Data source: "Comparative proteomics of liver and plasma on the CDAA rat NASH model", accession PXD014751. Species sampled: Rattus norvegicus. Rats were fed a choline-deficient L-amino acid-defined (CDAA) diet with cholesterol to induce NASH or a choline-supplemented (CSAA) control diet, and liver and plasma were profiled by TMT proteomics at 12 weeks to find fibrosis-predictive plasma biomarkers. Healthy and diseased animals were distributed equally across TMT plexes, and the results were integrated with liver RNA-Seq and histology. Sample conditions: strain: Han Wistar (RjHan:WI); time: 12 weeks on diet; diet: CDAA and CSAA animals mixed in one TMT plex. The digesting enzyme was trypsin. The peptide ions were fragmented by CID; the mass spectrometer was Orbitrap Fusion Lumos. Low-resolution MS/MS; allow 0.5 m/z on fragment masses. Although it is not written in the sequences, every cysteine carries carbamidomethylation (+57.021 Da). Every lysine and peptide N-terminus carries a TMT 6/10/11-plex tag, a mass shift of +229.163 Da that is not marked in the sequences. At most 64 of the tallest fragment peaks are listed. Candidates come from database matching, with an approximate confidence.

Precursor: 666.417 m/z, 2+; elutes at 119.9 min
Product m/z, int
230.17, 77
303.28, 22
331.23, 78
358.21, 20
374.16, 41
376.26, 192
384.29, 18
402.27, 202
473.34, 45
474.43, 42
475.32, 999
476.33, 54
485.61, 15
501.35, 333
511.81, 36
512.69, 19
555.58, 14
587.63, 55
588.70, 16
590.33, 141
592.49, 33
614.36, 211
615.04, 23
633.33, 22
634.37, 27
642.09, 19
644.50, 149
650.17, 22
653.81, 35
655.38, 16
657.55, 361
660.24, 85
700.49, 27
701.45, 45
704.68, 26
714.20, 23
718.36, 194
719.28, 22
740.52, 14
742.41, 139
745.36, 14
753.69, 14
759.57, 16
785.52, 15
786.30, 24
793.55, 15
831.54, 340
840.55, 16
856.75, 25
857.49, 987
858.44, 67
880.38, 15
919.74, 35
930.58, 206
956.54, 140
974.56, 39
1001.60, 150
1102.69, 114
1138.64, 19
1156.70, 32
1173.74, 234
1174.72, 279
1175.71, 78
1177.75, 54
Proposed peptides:
  TAVLQDVK (confidence 99%)
Modified residues: only the fixed ones
Bonds covered: 7 of 7
Precursor neutral mass: 1330.819 Da
Residues the ladder does not order: none
Peak assignments: 303.28 a1 | 331.23 b1 | 374.16 a2 | 376.26 y1 | 402.27 b2 | 473.34 a3 | 475.32 y2 | 476.33 y2 iso1 | 501.35 b3 | 590.33 y3 | 614.36 b4 | 657.55 p-H2O^2 | 700.49 y4-H2O | 701.45 y4-NH3 | 718.36 y4 | 719.28 y4 iso1 | 742.41 b5 | 831.54 y5 | 857.49 b6 | 858.44 b6 iso1 | 930.58 y6 | 956.54 b7 | 1001.60 y7